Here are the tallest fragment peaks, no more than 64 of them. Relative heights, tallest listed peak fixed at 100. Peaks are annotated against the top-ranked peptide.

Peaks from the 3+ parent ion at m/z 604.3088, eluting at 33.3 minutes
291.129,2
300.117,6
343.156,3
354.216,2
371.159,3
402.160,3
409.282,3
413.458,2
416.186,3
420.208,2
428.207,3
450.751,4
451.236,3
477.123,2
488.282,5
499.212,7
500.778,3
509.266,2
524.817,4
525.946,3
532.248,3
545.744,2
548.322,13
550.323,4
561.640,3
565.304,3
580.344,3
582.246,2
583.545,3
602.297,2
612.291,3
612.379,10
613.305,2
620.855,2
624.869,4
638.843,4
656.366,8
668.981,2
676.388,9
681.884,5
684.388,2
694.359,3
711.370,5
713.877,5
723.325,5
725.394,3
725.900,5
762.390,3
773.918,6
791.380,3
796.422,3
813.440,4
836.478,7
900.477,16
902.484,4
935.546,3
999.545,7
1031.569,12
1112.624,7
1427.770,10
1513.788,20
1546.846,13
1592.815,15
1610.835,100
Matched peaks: 548.322 y4 | 676.388 y5 +Q | 813.440 y6 +H | 900.477 y7 +S | 999.545 y8 +V | 1112.624 y9 +I | 620.855 y10 2+ +Q | 656.366 y11 2+ +A | 713.877 y12 2+ +D | 1513.788 y13 +S | 1610.835 y14 +P | 796.422 y6-NH3 | 836.478 y7-CH4SO | 935.546 y8-CH4SO | 681.884 y12-CH4SO 2+ | 1546.846 y14-CH4SO | 1592.815 y14-H2O | 371.159 internal APSD
Candidates:
#1 EAPSDAQIVSHQLM[+15.9949]LR | very strong
Modifications: oxidation on M14 | Molecular formula: C76H127N23O26S | Monoisotopic mass: 1809.9043 Da | Matched intensity: 58% | Backbone bonds with an ion: 11 of 15 | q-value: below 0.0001 | Source protein: Proline--tRNA ligase (proS, B8GWT1) | Protein positions: 13-28 | Measured neutral mass: 1809.905 Da

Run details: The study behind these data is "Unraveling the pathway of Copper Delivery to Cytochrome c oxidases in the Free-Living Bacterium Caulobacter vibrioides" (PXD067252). Organism(s): Caulobacter vibrioides NA1000. Sample conditions: strain: NA1000; material: whole cells. The proteins underwent trypsin digestion. Instrument used: timsTOF Pro.